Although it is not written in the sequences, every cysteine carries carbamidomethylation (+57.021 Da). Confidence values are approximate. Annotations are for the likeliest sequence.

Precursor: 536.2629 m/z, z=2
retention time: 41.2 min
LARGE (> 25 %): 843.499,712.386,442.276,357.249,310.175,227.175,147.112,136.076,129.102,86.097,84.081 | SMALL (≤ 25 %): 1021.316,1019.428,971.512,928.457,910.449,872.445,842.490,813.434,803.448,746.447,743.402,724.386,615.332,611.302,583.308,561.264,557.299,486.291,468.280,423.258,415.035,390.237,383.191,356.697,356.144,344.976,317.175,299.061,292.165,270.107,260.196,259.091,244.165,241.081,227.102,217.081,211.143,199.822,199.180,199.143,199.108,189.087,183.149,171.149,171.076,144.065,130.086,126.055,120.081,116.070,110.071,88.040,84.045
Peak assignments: 84.05 (E-H2O immonium), 84.08 (K-NH3 immonium), 86.10 (L/I immonium), 88.04 (D immonium), 116.07 (a1), 129.10 (y1-H2O), 130.09 (y1-NH3), 144.07 (b1), 147.11 (y1), 241.08 (b2-H2O), 259.09 (b2), 260.20 (y2), 356.14 (internal PEE), 356.70 (y6++), 357.25 (y3), 468.28 (y4-H2O), 486.29 (y4), 615.33 (y5), 712.39 (y6), 813.43 (y7), 910.45 (y8-H2O), 928.46 (y8)
Possible peptides:
* [Acetyl]-TDTPEEPLK [near certain, 99%]
PTMs: acetylation on the N-terminus
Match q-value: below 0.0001
Species: Schistosoma mansoni
Measured neutral mass: 1070.511 Da

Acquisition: The sample was sourced from Schistosoma mansoni. Proteolysis: trypsin. Instrument | Q Exactive HF.